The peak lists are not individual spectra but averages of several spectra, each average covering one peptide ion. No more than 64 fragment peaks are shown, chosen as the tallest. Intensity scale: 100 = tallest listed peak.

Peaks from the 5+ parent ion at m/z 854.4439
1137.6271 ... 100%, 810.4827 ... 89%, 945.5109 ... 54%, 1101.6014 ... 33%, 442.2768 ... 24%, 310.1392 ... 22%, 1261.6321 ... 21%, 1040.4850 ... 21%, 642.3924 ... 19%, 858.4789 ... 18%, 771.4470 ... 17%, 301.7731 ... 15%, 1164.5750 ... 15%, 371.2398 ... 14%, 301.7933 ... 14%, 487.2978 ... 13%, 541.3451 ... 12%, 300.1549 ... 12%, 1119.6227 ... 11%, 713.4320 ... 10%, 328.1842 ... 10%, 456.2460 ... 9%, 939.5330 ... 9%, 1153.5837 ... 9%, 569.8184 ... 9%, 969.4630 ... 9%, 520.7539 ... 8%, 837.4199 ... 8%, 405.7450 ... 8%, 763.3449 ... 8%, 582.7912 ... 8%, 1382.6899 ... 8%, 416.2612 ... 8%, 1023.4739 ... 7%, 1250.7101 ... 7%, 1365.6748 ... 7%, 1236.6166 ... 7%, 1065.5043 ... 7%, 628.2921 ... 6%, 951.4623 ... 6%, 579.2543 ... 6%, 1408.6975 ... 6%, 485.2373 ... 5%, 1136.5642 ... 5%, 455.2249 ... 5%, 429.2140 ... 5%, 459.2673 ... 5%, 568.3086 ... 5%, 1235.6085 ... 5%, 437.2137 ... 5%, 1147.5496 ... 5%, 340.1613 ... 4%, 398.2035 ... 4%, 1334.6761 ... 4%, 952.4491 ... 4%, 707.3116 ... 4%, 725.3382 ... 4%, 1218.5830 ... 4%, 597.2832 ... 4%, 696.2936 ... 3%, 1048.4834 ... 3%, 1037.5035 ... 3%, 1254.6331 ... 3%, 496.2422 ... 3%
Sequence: VEVQGDLNNALTQPQNQQQLNNVAVNSTLPTEPATVAPVR
Probability: 90%
Theoretical neutral mass: 4267.1833 Da
Backbone bonds with an ion: 16 of 39
Protein: Cell division protein DamX (damX, P11557)
Protein positions: 195-234
Residues whose order the peaks leave open: V1-V3, G5-D6, L7-N9, A10-L11, P14-T28, P30-T31, P38-R40
Peak labels:
y3: 371.2398
y4: 442.2768
y5: 541.3451
y6: 642.3924
y7: 713.4320
y8: 810.4827
y8^2: 405.7450
y9: 939.5330
y11: 1137.6271
y12: 1250.7101
b3: 328.1842
b4: 456.2460
b6: 628.2921
b9: 969.4630
b11: 1153.5837
b12: 1254.6331
b13: 1382.6899
y11-H2O: 1119.6227
b5-NH3: 496.2422
b10-NH3: 1023.4739
b11-NH3: 1136.5642
b12-H2O: 1236.6166
b13-NH3: 1365.6748
internal PQN: 340.1613
internal TQPQ: 455.2249
internal PTEPAT: 597.2832

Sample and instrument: Species sampled: Escherichia coli. Precursors were fragmented using HCD.